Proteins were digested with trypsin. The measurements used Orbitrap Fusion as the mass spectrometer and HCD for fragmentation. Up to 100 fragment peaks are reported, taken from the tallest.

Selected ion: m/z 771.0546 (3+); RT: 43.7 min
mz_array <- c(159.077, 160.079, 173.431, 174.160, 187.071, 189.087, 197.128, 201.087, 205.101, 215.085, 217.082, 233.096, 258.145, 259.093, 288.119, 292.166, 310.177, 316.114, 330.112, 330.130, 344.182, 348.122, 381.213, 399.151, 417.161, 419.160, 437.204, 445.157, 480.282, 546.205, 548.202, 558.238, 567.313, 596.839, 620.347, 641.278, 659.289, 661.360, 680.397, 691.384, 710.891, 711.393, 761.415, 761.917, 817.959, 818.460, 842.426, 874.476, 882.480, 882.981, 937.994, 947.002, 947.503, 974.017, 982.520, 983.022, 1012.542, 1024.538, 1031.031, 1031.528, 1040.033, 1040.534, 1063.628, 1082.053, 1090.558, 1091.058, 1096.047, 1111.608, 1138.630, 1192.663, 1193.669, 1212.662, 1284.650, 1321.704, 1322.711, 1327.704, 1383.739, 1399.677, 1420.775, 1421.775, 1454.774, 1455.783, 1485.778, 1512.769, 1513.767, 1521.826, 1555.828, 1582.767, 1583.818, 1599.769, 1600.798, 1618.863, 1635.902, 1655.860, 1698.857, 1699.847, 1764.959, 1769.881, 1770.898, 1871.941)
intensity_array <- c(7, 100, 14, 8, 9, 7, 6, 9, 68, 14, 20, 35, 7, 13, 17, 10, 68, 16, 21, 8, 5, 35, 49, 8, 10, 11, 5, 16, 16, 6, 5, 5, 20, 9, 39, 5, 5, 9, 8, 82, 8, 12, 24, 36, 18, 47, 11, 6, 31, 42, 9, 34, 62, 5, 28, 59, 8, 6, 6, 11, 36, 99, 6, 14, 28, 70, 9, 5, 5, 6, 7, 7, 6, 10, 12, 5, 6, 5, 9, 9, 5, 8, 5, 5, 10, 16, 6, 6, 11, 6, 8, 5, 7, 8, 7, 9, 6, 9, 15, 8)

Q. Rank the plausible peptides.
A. MTDAEELTVEERNLLSVAYK
Probability: 0.99

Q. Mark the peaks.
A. y_19++ isotope (1091.058) | a_2 (205.101) | y_2 (310.177) | y_16++ isotope (947.503) | y_17++ isotope (983.022) | y_3 (381.213) | y_15++ isotope (882.981) | y_13++ isotope (761.917) | y_18++ (1040.033) | b_2 (233.096) | b_3 (348.122) | y_16++ (947.002) | y_15++ (882.480) | y_19++ (1090.558) | y_17++ (982.520) | y_13++ (761.415) | b_3-H2O (330.112) | y_5 (567.313) | y_14++ (817.959) | internal-TDA (288.119) | y_13 (1521.826) | y_4 (480.282) | internal-DAEE (445.157) | internal-DAE (316.114) | b_2-H2O (215.085) | y_19-NH3++ (1082.053) | y_12++ isotope (711.393) | y_11 isotope (1322.711) | b_4 (419.160) | y_18-NH3++ (1031.528) | internal-TDAE (417.161) | y_2-H2O (292.166) | y_11 (1321.704) | y_12 isotope (1421.775) | y_12 (1420.775) | y_16-H2O++ (937.994) | y_11++ (661.360) | y_10++ (596.839) | y_6 (680.397) | y_12++ (710.891) | internal-AEE (330.130) | internal-SVA (258.145) | y_10 isotope (1193.669) | y_9 (1063.628) | y_10 (1192.663) | y_18-H2O++ (1031.031) | b_5 (548.202) | internal-ELT (344.182)

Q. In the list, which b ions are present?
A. b2, b3, b4 and b5.